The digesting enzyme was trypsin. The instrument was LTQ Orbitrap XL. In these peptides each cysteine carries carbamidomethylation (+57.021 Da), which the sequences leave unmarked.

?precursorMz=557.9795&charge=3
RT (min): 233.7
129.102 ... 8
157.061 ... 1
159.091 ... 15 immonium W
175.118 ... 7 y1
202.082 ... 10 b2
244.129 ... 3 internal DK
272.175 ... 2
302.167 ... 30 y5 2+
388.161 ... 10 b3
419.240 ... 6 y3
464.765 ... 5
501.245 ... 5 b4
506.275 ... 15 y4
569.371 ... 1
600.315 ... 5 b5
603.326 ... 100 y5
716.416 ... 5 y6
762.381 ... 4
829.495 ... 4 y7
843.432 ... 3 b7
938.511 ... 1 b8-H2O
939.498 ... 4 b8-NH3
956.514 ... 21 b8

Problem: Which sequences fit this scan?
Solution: SNWLVDKLIPSIMR [very high]

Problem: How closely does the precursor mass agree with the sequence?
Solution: Computed m/z 557.9799, giving -0.7 ppm error.

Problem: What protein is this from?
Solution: Acetyl-coenzyme A carboxylase carboxyl transferase subunit beta (accD, Q88LD9), residues 2 to 15.